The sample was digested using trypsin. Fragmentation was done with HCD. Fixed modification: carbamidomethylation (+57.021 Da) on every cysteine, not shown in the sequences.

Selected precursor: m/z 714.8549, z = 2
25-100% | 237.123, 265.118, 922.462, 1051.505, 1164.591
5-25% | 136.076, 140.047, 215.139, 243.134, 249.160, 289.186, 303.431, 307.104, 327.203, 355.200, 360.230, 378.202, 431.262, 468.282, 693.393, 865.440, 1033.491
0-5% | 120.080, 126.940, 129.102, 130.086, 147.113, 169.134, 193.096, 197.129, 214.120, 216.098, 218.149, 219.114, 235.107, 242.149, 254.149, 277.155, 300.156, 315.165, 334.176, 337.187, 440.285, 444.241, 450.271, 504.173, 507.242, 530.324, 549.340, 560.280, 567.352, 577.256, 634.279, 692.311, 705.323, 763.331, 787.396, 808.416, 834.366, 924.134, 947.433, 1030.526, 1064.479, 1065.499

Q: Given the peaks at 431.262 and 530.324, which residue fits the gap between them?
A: The two peaks differ by 99.062; this matches valine (V), residue mass 99.068.

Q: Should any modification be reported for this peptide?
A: None.

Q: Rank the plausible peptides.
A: TYLEGGDYVAAAAK
Conf.: firm, 99%

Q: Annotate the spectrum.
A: 129.102 y1-H2O | 130.086 y1-NH3 | 136.076 Imm-Y | 147.113 y1 | 214.120 int AAA | 215.139 int LE-CO | 218.149 y2 | 237.123 a2 | 242.149 int VAA | 243.134 int LE | 249.160 int YL-CO | 265.118 b2 | 277.155 int YL | 289.186 y3 | 300.156 int LEG | 334.176 int YVA | 378.202 b3 | 431.262 y5 | 507.242 b4 | 530.324 y6 | 693.393 y7 | 808.416 y8 | 865.440 y9 | 922.462 y10 | 1033.491 y11-H2O | 1051.505 y11 | 1164.591 y12

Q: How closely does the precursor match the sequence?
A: Calculated m/z 714.8539 implies an error of +1.4 ppm.

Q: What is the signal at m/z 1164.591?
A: m/z 1164.591 represents y12, namely the last 12 residues (LEGGDYVAAAAK), charge 1+.

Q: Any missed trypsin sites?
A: No missed sites.

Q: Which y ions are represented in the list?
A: y1, y2, y3, y5, y6, y7, y8, y9, y10, y11 and y12.